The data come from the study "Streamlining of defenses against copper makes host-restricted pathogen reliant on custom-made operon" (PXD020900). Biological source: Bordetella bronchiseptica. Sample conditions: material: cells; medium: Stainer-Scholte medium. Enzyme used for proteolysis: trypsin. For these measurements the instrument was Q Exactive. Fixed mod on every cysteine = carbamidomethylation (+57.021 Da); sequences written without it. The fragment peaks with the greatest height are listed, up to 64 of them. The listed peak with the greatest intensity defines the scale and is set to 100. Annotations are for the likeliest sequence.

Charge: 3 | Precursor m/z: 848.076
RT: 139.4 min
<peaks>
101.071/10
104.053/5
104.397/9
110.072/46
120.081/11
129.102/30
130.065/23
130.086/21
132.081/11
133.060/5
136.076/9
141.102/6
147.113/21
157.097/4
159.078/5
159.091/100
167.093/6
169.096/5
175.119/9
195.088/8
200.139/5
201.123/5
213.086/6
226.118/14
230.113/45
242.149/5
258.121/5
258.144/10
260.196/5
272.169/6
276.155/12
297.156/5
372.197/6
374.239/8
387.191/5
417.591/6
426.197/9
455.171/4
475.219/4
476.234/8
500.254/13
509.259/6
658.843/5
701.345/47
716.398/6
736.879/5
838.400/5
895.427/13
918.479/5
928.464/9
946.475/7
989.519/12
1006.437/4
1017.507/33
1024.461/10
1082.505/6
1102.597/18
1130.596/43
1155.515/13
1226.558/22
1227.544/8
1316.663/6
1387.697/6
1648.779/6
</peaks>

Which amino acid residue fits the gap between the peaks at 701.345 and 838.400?
The gap equals 137.055 and corresponds to histidine (H), which has a residue mass of 137.059.

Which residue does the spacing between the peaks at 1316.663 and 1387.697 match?
The residue mass of alanine (A) is 71.037, which matches the gap of 71.034.

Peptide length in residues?
24 residues long.

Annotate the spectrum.
y1 147.113 | y2 276.155 | y4 476.234 | y6 701.345 | y7 838.400 | y8 895.427 | y9 1024.461 | y10 1155.515 | y11 1226.558 | b2 159.078 | b4 372.197 | b10 946.475 | b11 1017.507 | b11 2+ 509.259 | b12 1130.596 | b13 1316.663 | b13 2+ 658.843 | b14 1387.697 | y1-H2O 129.102 | y1-NH3 130.086 | y2-H2O 258.144 | y3-H2O 387.191 | b10-H2O 928.464 | b11-H2O 2+ 500.254 | a10 918.479 | a11 989.519 | a12 1102.597 | int GH-CO 167.093 | int GH 195.088 | int PQ 226.118 | int WA 258.121 | int PQA 297.156 | int PQAE 426.197 | int MEGH 455.171 | Imm-Q 101.071 | Imm-M 104.053 | Imm-H 110.072 | Imm-F 120.081 | Imm-W 159.091

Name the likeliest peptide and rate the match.
#1 TGGRPFVSGSALWAMEGHPQAEEK	99%

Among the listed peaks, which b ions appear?
b2, b4, b10, b11, b12, b13 and b14.

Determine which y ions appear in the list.
y1, y2, y4, y6, y7, y8, y9, y10 and y11.

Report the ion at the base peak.
m/z 159.091 is assigned as Imm-W, that is, the immonium ion of tryptophan.